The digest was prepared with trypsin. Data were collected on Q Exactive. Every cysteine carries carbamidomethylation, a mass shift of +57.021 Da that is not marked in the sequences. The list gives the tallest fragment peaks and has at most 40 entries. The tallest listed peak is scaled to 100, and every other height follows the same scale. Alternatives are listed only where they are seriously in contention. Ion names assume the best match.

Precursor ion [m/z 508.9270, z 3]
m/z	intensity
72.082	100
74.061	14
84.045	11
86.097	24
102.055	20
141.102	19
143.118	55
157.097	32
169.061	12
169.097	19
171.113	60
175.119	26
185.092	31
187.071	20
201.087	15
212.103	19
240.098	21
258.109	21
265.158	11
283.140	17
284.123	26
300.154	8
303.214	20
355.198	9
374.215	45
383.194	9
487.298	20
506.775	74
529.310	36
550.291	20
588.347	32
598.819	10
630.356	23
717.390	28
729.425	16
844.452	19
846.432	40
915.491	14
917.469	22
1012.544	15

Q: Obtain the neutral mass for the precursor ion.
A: (m/z − 1.00728) × 3 = 1523.759 Da.

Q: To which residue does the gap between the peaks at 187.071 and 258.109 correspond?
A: The difference is 71.038, which corresponds to alanine (A), residue mass 71.037.

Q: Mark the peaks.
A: 72.08: imm(V); 74.06: imm(T); 84.05: imm(E-H2O); 102.06: a(1); 141.10: internal AP-CO; 157.10: internal PS-CO; 169.06: b(2)-H2O; 169.10: internal AP; 175.12: y(1); 185.09: internal PS; 187.07: b(2); 240.10: b(3)-H2O; 258.11: b(3); 265.16: y(4)++; 284.12: internal PAD; 303.21: y(2); 355.20: internal PEK; 383.19: internal PADV; 506.78: y(9)++; 529.31: y(4); 550.29: y(10)++; 598.82: y(11)++; 630.36: y(5); 729.43: y(6); 844.45: y(7); 915.49: y(8); 1012.54: y(9)

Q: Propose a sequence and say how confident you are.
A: EGAAPSPADVTPEKR
P(correct): 0.99

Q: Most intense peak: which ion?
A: m/z 72.082 represents imm(V), namely the immonium ion of valine.

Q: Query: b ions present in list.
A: b2 and b3.

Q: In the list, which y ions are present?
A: y1, y2, y4, y5, y6, y7, y8, y9, y10 and y11.

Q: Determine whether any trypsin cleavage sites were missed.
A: Uncut after K14; total 1.